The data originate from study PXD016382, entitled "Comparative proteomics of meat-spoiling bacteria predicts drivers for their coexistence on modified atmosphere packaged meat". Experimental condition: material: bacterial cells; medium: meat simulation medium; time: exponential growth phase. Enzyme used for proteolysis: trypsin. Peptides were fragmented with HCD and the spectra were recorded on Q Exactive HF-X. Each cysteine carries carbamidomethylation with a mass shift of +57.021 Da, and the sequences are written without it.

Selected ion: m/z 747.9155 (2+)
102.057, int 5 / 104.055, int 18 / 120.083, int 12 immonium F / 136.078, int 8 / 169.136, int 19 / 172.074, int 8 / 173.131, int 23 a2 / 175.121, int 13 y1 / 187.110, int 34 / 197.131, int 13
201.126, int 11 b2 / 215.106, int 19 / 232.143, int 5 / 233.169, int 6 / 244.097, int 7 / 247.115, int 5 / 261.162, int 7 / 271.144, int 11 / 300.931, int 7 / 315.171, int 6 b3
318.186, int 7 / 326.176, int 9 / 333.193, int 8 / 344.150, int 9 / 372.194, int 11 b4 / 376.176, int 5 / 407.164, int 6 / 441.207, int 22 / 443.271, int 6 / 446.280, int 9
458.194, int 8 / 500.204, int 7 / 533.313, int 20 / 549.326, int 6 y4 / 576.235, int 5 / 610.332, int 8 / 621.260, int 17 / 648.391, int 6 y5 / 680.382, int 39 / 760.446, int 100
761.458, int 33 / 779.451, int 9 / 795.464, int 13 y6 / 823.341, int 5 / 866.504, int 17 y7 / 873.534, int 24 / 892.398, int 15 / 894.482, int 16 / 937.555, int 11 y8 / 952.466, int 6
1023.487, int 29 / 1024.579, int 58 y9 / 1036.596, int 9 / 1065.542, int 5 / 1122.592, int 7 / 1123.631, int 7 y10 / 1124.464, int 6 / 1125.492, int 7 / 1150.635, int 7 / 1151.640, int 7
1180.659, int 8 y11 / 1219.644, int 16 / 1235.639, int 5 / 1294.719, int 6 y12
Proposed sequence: SINGVSAAFVNIFR
Confidence: strong
Other possibilities: none
Modified residues: none
Precursor mass error: +11.6 ppm
Explained intensity: 24%
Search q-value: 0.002
Protein match: ABC transporter permease (CNY62_08210, A0A1D2LEM2)
Position in protein: 59-72
Taxon: Brochothrix thermosphacta
Probable co-eluting peptide: DVENYIPFEVLR (2+, m/z 747.40): 215.106 = b2, 344.150 = b3, 458.194 = b4, 621.260 = b5, 760.446 = y6, 873.534 = y7, 1036.596 = y8, 1150.635 = y9